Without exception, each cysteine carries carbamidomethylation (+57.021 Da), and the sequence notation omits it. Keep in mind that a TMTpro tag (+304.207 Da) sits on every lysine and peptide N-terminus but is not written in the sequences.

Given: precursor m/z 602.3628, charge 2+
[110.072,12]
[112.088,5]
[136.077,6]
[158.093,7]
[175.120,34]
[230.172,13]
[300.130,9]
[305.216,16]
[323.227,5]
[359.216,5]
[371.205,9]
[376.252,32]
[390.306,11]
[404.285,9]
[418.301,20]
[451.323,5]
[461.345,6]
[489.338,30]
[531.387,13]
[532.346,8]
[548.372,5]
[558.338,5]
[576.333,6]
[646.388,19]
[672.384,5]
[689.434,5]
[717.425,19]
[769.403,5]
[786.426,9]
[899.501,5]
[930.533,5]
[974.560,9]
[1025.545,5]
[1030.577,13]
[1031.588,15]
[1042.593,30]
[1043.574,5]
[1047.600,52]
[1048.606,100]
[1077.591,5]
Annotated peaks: 175.120 [y1], 558.338 [y5], 672.384 [y6], 786.426 [y7], 418.301 [b1], 532.346 [b2], 646.388 [b3], 717.425 [b4], 930.533 [b6], 158.093 [y1-NH3], 371.205 [y3-NH3], 769.403 [y7-NH3], 390.306 [a1], 689.434 [a4], 300.130 [int. NNA], 112.088 [imm. R-NH3], 305.216 [tag ion]
Interpretation: INNAVNVR
Match confidence: near certain
Alternatives: n/a
Mods: only the fixed ones
Calculated monoisotopic mass: 1202.7056 Da
Matched intensity: 33%
Bond coverage: 6 of 7
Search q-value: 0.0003
Observed mass: 1202.711 Da

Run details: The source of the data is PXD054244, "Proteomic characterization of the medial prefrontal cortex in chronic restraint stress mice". The sample originates from Mus musculus. The peptides come from proteins digested with trypsin. MS used: Orbitrap Fusion Lumos.